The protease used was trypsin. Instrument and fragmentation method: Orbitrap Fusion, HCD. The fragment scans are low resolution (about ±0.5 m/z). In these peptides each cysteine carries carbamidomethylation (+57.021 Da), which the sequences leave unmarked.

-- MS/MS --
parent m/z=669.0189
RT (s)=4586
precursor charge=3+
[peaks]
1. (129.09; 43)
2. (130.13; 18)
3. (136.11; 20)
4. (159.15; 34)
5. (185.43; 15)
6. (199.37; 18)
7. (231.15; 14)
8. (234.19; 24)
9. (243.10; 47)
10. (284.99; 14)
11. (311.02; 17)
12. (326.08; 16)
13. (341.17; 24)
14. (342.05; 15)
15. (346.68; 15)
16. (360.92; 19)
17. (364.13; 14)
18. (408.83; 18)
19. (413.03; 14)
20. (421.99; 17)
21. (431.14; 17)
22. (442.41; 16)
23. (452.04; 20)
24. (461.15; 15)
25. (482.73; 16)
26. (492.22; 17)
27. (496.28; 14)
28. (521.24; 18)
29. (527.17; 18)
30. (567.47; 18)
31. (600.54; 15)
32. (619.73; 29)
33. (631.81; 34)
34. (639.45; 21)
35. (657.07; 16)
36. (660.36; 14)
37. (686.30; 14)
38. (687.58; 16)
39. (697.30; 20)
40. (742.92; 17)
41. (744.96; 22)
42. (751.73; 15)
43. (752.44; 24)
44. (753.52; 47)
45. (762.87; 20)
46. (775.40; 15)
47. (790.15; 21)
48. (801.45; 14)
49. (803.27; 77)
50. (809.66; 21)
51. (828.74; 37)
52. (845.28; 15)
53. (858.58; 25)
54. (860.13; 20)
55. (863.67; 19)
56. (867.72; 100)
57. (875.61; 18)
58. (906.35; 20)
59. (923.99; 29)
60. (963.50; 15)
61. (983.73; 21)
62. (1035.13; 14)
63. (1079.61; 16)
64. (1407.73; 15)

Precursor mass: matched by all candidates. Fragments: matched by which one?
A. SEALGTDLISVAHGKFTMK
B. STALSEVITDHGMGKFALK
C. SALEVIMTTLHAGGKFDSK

It is C, SALEVIMTTLHAGGKFDSK. Matched b and y fragment ions: 1 for A, 2 for B and 13 for C.

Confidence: 0.99
Assigned peaks: 867.72: y16++, 803.27: y15++, 753.52: y14++, 129.09: y1-H2O+, 828.74: b16++, 159.15: b2+, 631.81: y12++, 923.99: y17++, 234.19: y2+, 809.66: y8+, 697.30: y13++, 496.28: y4+